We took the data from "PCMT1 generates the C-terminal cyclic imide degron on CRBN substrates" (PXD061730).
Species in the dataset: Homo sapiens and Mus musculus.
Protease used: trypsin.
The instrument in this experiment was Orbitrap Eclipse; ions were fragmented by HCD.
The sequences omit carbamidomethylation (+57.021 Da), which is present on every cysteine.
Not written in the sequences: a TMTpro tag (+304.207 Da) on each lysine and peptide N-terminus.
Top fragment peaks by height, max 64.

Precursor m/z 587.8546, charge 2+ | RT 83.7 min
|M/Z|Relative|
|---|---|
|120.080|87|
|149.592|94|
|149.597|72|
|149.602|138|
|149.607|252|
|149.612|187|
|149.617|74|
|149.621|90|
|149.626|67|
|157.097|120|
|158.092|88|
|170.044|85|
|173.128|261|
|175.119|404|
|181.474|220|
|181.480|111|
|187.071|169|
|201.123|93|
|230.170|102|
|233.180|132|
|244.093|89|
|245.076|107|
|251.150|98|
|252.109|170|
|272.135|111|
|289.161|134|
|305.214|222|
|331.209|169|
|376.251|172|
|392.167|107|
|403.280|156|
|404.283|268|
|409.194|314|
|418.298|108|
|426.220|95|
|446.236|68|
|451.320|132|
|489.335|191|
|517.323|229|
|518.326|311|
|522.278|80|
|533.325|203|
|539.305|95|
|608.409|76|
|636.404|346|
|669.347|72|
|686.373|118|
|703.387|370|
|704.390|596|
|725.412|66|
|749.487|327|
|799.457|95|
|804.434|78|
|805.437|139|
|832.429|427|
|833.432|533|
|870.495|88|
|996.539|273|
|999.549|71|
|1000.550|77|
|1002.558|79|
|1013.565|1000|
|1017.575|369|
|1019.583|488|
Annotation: y1 +R at 175.119, y2 +N at 289.161, y3 +H at 426.220, y4 +L at 539.305, y5 +F at 686.373, y6 +L at 799.457, b1 +A at 376.251, b2 +L at 489.335, b3 +F at 636.404, b4 +L at 749.487, y1-17 at 158.092, y2-17 at 272.135, y3-17 at 409.194, y4-17 at 522.278, y5-17 at 669.347, a3 at 608.409, imm(F) at 120.080, cleaved tag at 305.214
Call: ALFLHNR 0.99
PTMs: only the fixed ones | Elemental formula: C48[13C]7H88N14[15N]2O12 | Calculated mass: 1173.6943 Da | Mass error: +0.3 ppm | Intensity explained: 25% | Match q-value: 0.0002 | Taxon: Mus musculus | Observed mass: 1173.695 Da